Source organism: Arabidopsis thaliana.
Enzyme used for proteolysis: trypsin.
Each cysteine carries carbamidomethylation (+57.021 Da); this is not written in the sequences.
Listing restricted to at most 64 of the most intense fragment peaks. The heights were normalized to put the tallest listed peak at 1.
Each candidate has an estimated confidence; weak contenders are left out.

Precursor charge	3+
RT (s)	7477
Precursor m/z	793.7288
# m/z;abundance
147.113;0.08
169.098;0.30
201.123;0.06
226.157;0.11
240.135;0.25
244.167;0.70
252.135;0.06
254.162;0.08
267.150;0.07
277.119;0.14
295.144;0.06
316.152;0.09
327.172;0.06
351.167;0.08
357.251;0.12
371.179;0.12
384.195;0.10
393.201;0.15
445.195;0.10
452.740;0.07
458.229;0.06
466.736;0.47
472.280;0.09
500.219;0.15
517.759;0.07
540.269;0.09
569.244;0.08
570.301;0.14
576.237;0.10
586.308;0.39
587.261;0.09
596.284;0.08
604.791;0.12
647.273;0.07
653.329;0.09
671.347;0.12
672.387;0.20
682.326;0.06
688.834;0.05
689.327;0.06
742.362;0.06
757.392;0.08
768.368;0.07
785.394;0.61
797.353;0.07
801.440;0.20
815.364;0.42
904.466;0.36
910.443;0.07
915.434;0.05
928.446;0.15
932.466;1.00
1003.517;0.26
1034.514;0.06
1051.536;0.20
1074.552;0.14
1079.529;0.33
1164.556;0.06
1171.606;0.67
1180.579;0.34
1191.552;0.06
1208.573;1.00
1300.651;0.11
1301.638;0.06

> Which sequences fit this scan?
#1 RPSTQTNFFEPAAMESIDIPK | highly likely, 95%

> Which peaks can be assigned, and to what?
y(1)+: 147.11
PA internal: 169.10
SI internal: 201.12
y(2)-H2O+: 226.16
PAA internal: 240.14
y(2)+: 244.17
b(2)+: 254.16
FF-CO internal: 267.15
FE internal: 277.12
FF internal: 295.14
SID internal: 316.15
b(6)-H2O++: 327.17
y(3)+: 357.25
PAAM internal: 371.18
b(7)-H2O++: 384.20
b(7)++: 393.20
ESID internal: 445.20
y(8)-NH3++: 458.23
b(8)++: 466.74
y(4)+: 472.28
PAAME internal: 500.22
b(9)++: 540.27
b(5)+: 570.30
y(11)++: 586.31
b(10)-NH3++: 596.28
b(10)++: 604.79
b(6)+: 671.35
b(12)++: 688.83
b(7)-NH3+: 768.37
b(7)+: 785.39
y(7)+: 801.44
a(8)+: 904.47
b(8)-NH3+: 915.43
b(8)+: 932.47
y(9)+: 1003.52
a(9)+: 1051.54
y(10)+: 1074.55
b(9)+: 1079.53
y(11)+: 1171.61
a(10)+: 1180.58
b(10)-NH3+: 1191.55
b(10)+: 1208.57
y(12)+: 1300.65

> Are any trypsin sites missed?
No, none.